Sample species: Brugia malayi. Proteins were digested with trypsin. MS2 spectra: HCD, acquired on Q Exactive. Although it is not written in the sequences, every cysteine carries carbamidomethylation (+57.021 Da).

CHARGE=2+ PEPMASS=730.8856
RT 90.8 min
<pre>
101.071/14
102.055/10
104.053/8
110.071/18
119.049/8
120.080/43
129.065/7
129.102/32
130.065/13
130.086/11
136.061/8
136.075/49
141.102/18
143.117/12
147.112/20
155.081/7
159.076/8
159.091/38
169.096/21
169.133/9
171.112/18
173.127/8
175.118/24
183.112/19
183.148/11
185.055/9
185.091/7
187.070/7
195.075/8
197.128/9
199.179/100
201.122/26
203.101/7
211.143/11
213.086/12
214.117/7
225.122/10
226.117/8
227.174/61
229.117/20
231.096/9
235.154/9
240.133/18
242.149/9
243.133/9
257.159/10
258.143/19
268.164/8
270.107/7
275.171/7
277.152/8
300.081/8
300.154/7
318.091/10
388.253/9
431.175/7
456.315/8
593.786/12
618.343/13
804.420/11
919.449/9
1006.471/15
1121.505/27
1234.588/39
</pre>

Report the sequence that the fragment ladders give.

Neutral mass 1459.757 Da (precursor m/z 730.8856, 2+).

From the C-terminus, the y series, with water plus one proton (19.018) as its origin:
y1 147.112: +128.094 = K
y2 275.171: +128.059 = Q
y3 388.253: +113.082 = L/I
y5 618.343: +230.090 = possibly E + T, or M + V (order not shown)
y6 804.420: +186.077 = W
y7 919.449: +115.029 = D
y8 1006.471: +87.022 = S
y9 1121.505: +115.034 = D
y10 1234.588: +113.083 = L/I
The whole peptide (MH+) lies 226.18 above the last y ion, matching tentatively L/I + L/I

Together the steps give {226.18}LDSDW{230.090}LQK, with each open stretch written as its mass. L is written for L/I.

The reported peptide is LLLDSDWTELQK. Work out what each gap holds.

- LL: calculated 226.168, observed 226.18
- TE: calculated 230.090, observed 230.090
Calculated mass 1459.756 Da; observed 1459.757 Da.

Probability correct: 0.99
Ions assigned: 199.179: a2; 227.174: b2; 1234.588: y10; 159.091: imm(W); 129.102: y1-H2O; 1121.505: y9; 147.112: y1; 258.143: y2-NH3; 1006.471: y8; 101.071: imm(Q); 618.343: y5; 804.420: y6; 130.086: y1-NH3; 102.055: imm(E); 318.091: DSD internal; 257.159: y2-H2O; 919.449: y7; 388.253: y3; 300.081: DSD-H2O internal; 431.175: LDSD internal; 275.171: y2